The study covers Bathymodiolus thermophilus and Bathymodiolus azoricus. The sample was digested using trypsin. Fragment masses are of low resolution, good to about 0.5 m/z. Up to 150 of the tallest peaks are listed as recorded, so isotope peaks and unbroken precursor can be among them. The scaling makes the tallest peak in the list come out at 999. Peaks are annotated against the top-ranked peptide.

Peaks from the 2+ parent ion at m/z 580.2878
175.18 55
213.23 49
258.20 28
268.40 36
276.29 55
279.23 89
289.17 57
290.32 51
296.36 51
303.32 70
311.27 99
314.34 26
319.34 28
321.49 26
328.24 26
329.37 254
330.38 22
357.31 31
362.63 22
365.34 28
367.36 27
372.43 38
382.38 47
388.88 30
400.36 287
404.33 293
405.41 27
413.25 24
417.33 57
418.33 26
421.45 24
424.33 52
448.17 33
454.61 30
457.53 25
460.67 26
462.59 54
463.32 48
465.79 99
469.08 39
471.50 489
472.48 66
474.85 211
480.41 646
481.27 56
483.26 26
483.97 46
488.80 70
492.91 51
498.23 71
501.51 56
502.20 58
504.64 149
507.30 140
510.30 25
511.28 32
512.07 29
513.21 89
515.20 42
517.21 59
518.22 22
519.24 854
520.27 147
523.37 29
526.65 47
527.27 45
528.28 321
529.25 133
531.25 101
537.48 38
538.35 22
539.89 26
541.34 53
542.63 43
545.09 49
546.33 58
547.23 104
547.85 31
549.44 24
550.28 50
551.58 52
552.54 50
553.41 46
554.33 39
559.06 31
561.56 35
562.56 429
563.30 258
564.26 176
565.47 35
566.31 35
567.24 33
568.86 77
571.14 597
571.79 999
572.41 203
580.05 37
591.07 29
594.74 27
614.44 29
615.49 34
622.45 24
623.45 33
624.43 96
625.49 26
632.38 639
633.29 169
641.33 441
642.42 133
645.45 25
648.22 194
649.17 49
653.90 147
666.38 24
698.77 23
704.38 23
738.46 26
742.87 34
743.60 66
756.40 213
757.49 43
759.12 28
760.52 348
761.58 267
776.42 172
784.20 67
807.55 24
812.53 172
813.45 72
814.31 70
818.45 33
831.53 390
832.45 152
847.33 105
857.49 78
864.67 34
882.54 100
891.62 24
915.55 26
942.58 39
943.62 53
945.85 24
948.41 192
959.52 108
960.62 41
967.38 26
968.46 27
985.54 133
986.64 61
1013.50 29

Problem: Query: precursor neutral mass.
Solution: 1158.561 Da, from (m/z − 1.00728) × 2.

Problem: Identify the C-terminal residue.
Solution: R, that is, arginine.

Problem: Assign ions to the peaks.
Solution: 175.18 y1+ +R, 303.32 y2+ +Q, 404.33 y3+ +T, 519.24 y4+ +D, 632.38 y5+ +L, 760.52 y6+ +Q, 831.53 y7+ +A, 959.52 y8+ +Q, 480.41 y8++, 400.36 b4+, 528.28 b5+ +Q, 641.33 b6+ +L, 756.40 b7+ +D, 857.49 b8+ +T, 985.54 b9+ +Q, 614.44 y5-H2O+, 942.58 y8-NH3+, 471.50 y8-H2O++, 311.27 b3-H2O+, 510.30 b5-H2O+, 511.28 b5-NH3+, 624.43 b6-NH3+, 738.46 b7-H2O+, 968.46 b9-NH3+, 571.14 p-H2O++, 405.41 y3+ isotope, 520.27 y4+ isotope, 529.25 b5+ isotope, 625.49 b6-NH3+ isotope, 633.29 y5+ isotope, 642.42 b6+ isotope, 757.49 b7+ isotope, 832.45 y7+ isotope, 960.62 y8+ isotope, 986.64 b9+ isotope

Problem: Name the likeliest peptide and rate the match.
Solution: {"AEQAQLDTQR": "99%"}

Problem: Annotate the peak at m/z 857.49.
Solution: The signal at m/z 857.49 corresponds to b8+, namely the first 8 residues (AEQAQLDT), charge 1+.

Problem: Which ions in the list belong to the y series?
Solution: y1, y2, y3, y4, y5, y6, y7 and y8.

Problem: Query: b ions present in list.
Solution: b4, b5, b6, b7, b8 and b9.

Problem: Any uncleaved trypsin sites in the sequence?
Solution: No.